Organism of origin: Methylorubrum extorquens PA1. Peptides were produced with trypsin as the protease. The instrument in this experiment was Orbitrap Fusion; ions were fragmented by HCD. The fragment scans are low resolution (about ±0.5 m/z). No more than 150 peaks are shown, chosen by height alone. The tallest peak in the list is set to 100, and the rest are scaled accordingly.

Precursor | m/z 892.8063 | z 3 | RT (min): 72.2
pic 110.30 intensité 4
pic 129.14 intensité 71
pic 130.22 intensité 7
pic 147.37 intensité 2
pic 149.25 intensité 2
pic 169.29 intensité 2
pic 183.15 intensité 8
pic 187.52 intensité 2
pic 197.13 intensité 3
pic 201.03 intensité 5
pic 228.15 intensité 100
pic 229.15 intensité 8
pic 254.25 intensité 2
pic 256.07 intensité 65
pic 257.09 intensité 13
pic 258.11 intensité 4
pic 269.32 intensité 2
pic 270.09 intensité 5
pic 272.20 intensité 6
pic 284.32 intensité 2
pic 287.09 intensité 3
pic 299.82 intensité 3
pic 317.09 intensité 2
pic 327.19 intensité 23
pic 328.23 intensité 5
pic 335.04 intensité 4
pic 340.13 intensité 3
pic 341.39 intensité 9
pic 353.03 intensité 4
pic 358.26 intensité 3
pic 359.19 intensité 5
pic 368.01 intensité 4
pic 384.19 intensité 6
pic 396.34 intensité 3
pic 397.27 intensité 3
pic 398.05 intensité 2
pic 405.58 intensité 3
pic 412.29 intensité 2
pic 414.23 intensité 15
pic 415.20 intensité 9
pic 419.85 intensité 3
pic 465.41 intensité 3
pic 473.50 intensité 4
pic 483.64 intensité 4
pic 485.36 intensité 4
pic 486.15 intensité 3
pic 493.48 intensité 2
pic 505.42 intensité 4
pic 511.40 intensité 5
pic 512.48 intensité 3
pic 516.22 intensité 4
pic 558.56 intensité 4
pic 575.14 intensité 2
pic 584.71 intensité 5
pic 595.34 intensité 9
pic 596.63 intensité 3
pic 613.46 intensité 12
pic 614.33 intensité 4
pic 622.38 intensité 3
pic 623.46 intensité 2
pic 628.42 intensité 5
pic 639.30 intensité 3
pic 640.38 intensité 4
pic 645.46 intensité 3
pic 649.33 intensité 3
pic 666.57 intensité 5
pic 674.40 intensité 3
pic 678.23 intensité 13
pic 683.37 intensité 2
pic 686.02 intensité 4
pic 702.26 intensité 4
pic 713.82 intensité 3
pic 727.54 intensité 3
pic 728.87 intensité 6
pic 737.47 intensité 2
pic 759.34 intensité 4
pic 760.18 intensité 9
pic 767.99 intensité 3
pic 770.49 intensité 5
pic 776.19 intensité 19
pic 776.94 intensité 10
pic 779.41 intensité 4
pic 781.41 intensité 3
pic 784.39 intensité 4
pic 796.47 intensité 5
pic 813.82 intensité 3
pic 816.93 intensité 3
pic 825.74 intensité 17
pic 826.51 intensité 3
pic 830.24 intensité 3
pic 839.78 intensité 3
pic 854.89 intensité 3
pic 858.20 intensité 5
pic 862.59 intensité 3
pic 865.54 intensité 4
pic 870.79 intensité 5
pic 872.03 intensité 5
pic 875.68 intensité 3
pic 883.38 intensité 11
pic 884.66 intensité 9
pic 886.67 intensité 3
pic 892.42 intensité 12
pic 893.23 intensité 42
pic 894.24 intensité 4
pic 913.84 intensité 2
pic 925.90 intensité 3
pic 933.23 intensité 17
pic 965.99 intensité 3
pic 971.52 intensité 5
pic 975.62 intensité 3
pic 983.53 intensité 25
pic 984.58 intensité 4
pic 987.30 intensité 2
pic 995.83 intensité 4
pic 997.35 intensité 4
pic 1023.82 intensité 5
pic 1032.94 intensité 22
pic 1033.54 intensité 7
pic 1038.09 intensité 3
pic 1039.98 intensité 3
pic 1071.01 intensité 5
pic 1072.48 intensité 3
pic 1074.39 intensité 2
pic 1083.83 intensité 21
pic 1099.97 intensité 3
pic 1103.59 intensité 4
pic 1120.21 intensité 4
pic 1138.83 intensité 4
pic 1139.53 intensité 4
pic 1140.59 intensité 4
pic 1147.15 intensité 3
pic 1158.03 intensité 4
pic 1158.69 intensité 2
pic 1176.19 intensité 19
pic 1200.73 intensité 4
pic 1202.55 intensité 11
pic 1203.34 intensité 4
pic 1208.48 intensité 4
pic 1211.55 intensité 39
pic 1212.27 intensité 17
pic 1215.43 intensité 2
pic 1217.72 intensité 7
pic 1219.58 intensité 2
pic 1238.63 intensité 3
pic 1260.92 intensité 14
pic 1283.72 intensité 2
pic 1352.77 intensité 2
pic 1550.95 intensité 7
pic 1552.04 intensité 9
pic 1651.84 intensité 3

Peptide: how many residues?
It contains 25 residues.

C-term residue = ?
That is lysine (K).

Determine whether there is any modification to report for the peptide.
Yes, list carbamidomethylation on the N-terminus.

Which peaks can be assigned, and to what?
414.23  y(4)
971.52  y(9)
1217.72  y(11) +FV
678.23  y(12)^2 +H
776.19  y(14)^2 +PV
825.74  y(15)^2 +V
883.38  y(16)^2 +D
1211.55  y(23)^2
1260.92  y(24)^2 +V
256.07  b(2) +[+57.0215]-VV
327.19  b(3) +A
384.19  b(4) +G
228.15  a(2)
129.14  a(1) or y(1)-18
595.34  b(6)-18 or y(6)-18
613.46  y(6) or b(6)
1032.94  y(19)^2 or b(19)^2
1202.55  y(23)-18^2 or y(23)-17^2

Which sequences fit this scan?
[+57.0215]-VVAGQTVTVDVPVHFVNEDQAPGIK, 90%

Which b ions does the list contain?
b2, b3 and b4.